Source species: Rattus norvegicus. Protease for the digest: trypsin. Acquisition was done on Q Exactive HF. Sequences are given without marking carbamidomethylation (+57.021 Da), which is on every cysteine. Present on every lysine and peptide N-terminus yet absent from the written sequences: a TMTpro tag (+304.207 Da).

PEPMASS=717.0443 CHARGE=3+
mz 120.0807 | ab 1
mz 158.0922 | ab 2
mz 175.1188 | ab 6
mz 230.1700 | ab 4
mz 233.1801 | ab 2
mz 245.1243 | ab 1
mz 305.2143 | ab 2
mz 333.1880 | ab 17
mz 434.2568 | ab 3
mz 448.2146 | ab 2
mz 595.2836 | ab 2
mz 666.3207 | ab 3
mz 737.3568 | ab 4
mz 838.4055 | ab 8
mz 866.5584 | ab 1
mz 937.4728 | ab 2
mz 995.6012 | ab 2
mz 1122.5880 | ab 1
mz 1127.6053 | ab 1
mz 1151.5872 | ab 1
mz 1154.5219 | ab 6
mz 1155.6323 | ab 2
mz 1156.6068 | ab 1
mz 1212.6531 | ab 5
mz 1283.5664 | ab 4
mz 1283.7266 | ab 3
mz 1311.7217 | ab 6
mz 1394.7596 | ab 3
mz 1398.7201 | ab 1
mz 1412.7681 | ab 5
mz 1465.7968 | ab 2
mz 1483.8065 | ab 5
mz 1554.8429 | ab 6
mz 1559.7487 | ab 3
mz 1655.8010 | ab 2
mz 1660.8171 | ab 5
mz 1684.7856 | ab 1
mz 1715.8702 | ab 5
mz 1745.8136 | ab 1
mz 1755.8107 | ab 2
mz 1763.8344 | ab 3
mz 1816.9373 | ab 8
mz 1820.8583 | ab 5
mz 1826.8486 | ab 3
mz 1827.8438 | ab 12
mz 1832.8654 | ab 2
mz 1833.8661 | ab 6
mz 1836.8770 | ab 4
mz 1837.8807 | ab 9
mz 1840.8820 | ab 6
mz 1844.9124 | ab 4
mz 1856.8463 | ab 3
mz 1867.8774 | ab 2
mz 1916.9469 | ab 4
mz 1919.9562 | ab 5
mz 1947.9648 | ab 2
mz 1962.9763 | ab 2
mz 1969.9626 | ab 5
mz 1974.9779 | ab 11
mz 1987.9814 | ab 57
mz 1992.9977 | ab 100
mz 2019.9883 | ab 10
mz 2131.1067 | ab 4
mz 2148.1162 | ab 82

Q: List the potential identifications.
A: EKECGVTAAFDASR, confident

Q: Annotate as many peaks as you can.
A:
120.0807  immonium F
158.0922  y1-NH3+
175.1188  y1+
245.1243  y2-NH3+
305.2143  whole tag
333.1880  y3+
434.2568  b1+
448.2146  y4+
595.2836  y5+
666.3207  y6+
737.3568  y7+
838.4055  y8+
866.5584  b2+
937.4728  y9+
995.6012  b3+
1154.5219  y11+
1155.6323  b4+
1212.6531  b5+
1283.5664  y12+
1283.7266  a6+
1311.7217  b6+
1394.7596  b7-H2O+
1412.7681  b7+
1465.7968  b8-H2O+
1483.8065  b8+
1554.8429  b9+
1715.8702  y13+
1816.9373  b11+

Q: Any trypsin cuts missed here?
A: The sequence shows 1: after K2.

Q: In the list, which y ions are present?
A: y1, y3, y4, y5, y6, y7, y8, y9, y11, y12 and y13.

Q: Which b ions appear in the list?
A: b1, b2, b3, b4, b5, b6, b7, b8, b9 and b11.

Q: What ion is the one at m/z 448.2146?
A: You are looking at y4+ at m/z 448.2146, which corresponds to the last 4 residues (DASR), charge 1+.